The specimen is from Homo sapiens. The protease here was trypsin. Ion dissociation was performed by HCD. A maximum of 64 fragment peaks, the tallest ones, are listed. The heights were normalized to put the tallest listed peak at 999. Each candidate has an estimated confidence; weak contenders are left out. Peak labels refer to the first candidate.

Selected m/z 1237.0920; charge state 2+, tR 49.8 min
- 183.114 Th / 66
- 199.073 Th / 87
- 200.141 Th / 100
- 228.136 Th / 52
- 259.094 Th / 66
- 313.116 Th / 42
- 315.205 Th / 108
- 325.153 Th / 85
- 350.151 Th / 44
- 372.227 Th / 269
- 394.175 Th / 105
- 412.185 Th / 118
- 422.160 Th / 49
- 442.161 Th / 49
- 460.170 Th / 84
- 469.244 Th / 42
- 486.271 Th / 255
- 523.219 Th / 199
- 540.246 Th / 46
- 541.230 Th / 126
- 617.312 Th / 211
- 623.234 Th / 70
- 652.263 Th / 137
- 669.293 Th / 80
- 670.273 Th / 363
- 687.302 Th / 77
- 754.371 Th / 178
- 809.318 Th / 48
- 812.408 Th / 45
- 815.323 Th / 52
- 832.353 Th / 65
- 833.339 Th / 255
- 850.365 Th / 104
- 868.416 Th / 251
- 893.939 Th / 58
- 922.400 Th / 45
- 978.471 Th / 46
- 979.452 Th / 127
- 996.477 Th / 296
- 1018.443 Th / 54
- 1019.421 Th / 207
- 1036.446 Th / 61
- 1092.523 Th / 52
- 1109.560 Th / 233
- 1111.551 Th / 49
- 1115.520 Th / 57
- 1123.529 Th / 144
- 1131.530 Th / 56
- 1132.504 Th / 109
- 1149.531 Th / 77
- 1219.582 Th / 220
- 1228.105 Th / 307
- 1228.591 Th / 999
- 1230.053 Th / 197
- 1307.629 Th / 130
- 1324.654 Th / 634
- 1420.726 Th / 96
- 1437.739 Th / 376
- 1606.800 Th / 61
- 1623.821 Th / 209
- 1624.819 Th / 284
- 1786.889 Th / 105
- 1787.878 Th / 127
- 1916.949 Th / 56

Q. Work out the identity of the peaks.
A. 315.205 y3, 372.227 y4, 486.271 y5, 617.312 y6, 754.371 y7, 868.416 y8, 996.477 y9, 1109.560 y10, 1324.654 y12, 1437.739 y13, 1623.821 y14, 812.408 y14^2+, 1786.889 y15, 893.939 y15^2+, 1123.529 y20^2+, 228.136 b2, 687.302 b7, 850.365 b8, 1036.446 b9, 1149.531 b10, 469.244 y5-NH3, 979.452 y9-NH3, 1307.629 y12-NH3, 1606.800 y14-NH3, 325.153 b4-NH3, 412.185 b5-NH3, 540.246 b6-H2O, 541.230 b6-NH3, 669.293 b7-H2O, 670.273 b7-NH3, 832.353 b8-H2O, 833.339 b8-NH3, 1018.443 b9-H2O, 1019.421 b9-NH3, 1132.504 b10-NH3, 200.141 a2, 259.094 EE internal, 350.151 YW internal, 422.160 EEY internal, 1624.819 y14 isotope, 1787.878 y15 isotope

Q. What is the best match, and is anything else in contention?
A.
1. QVGGSEEYWLSQIQNHMNGPAK (0.99)

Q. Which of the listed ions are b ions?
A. b2, b7, b8, b9 and b10.